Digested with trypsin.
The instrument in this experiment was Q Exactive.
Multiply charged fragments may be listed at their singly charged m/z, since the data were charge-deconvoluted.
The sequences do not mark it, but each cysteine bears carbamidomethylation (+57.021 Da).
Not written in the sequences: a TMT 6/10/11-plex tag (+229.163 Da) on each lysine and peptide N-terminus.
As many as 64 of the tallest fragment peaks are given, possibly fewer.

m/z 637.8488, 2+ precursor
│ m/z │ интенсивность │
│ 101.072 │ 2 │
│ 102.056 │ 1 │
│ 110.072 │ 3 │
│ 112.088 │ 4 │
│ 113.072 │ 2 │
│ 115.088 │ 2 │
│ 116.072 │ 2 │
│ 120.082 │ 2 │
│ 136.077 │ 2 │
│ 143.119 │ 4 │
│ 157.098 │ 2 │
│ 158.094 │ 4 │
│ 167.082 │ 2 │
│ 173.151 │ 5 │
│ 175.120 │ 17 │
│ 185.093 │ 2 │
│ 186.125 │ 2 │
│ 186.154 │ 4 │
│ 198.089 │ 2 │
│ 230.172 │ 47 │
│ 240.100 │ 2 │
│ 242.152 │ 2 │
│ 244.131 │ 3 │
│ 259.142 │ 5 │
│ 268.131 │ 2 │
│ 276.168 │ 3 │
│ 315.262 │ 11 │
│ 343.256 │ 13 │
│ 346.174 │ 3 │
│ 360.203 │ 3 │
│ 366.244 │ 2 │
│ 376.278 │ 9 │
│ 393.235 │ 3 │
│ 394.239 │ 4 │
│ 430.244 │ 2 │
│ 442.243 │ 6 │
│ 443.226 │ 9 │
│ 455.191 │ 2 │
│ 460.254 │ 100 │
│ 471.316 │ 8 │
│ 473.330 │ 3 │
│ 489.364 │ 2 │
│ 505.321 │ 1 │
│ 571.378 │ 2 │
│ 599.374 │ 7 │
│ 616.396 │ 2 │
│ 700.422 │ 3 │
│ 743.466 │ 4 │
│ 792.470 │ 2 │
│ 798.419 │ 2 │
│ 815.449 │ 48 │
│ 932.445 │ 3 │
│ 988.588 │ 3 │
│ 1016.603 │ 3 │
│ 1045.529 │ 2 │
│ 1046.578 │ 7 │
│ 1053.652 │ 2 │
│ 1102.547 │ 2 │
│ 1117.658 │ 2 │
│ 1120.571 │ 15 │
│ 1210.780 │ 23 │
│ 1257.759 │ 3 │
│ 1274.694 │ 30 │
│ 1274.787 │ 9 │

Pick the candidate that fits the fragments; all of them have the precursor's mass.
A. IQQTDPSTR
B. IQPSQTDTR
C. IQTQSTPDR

A, which is IQQTDPSTR. Matched b and y ions by option: 9 for A, 5 for B and 5 for C.

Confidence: almost certain
What each peak is: 101.072 = immonium Q, 112.088 = immonium R-NH3, 157.098 = internal PS-CO, 158.094 = y1-NH3+, 167.082 = internal PS-H2O, 175.120 = y1+, 185.093 = internal PS, 230.172 = whole tag, 259.142 = y2-NH3+, 276.168 = y2+, 315.262 = a1+, 343.256 = b1+, 346.174 = y3-NH3+, 442.243 = y4-H2O+, 443.226 = y4-NH3+, 460.254 = y4+, 471.316 = b2+, 571.378 = a3+, 599.374 = b3+, 700.422 = b4+, 798.419 = b5-NH3+, 815.449 = b5+, 932.445 = y8+, 1274.694 = parent+